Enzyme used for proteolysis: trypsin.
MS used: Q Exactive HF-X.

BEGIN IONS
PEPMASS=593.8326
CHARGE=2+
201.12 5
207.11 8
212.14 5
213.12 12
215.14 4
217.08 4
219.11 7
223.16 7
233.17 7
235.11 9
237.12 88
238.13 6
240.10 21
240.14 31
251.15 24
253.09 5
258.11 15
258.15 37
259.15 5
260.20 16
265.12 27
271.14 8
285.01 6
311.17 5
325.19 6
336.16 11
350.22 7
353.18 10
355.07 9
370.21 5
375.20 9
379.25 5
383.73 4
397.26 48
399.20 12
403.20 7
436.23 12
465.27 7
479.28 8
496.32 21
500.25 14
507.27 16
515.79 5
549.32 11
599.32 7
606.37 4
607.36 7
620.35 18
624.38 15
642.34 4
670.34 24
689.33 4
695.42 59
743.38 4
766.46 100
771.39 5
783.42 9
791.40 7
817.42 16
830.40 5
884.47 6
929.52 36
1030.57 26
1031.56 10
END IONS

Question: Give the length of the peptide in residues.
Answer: It contains 11 residues.

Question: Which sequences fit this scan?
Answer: GVTYAAQVHLK (prob. 99%)

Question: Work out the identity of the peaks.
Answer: y7 at 766.46, y6 at 695.42, y3 at 397.26, b3 at 258.15, y8 at 929.52, internal-TY at 265.12, y9 at 1030.57, internal-HL at 251.15, y4 at 496.32, y9-NH3^2 at 507.27, y2 at 260.20, y5 at 624.38, internal-AQVH at 436.23, internal-YA at 235.11, internal-AAQ at 271.14, y8^2 at 465.27, y5-NH3 at 607.36, internal-VHL at 350.22, b4-H2O at 403.20, internal-AAQV at 370.21, y9^2 at 515.79, y7^2 at 383.73

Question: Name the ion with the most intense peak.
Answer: The ion y7 gives the peak at m/z 766.46; it corresponds to the last 7 residues (AAQVHLK), charge 1+.